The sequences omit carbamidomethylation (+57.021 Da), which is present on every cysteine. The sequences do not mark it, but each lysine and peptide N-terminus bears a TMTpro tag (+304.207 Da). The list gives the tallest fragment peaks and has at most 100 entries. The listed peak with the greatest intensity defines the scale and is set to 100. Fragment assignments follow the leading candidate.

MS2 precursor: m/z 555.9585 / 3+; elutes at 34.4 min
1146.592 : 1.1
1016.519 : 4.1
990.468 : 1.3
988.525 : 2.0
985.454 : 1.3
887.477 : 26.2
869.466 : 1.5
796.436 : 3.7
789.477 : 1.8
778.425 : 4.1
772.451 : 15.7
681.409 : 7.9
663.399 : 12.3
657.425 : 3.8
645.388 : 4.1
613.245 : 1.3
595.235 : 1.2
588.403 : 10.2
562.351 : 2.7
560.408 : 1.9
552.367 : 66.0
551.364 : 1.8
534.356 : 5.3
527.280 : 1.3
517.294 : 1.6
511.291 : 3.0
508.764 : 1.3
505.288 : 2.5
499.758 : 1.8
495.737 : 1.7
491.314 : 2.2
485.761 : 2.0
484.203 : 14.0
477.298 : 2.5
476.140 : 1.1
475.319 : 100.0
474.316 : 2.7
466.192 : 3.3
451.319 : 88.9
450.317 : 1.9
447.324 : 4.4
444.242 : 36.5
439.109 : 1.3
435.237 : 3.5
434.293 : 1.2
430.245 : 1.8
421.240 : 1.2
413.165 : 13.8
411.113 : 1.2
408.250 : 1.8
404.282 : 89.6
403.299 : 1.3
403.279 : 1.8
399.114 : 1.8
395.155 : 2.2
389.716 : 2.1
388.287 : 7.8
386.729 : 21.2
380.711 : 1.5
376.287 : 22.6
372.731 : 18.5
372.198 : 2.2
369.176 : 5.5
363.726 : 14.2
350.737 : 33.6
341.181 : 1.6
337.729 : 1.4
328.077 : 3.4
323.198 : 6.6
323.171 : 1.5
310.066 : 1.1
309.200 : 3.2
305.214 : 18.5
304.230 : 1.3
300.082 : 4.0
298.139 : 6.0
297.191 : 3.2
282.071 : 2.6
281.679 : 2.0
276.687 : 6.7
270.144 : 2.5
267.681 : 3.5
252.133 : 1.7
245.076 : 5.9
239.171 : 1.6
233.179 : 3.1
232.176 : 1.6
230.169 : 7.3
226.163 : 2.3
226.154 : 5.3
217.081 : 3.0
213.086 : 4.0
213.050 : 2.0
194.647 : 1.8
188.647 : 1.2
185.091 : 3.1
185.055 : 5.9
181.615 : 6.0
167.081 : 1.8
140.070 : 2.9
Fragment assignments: 451.319 -> y1 | 226.163 -> y1^2 | 552.367 -> y2 | 276.687 -> y2^2 | 681.409 -> y3 | 796.436 -> y4 | 404.282 -> b1 | 475.319 -> b2 | 588.403 -> b3 | 985.454 -> b6 | 434.293 -> y1-17 | 534.356 -> y2-18 | 267.681 -> y2-18^2 | 663.399 -> y3-18 | 778.425 -> y4-18 | 389.716 -> y4-18^2 | 657.425 -> b4-98 | 772.451 -> b5-98 | 887.477 -> b6-98 | 1016.519 -> b7-98 | 376.287 -> a1 | 447.324 -> a2 | 560.408 -> a3 | 217.081 -> internal-DE-28 | 245.076 -> internal-DE | 305.214 -> whole tag
Best candidate: VALS[+79.9663]DDETK, 99%
Modified residues: phosphorylation on S4; Chemical formula: C56[13C]14H119N12[15N]4O27P; Calculated mass: 1664.8519 Da; Backbone bonds with an ion: 7 of 8; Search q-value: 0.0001; Protein match: DNA polymerase delta subunit 3 (POLD3, Q15054); Protein positions: 304-312; Observed mass: 1664.854 Da; Residues whose order the peaks leave open: S4-D5

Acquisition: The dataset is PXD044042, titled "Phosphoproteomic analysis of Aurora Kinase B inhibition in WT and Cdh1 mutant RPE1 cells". The sample comes from Homo sapiens. Conditions of this sample: strain: RPE1; material: cells; tmt mix: wild type and Cdh1 mutant, barasertib and untreated. enzyme=trypsin. Instrument = Orbitrap Eclipse; fragmentation = HCD.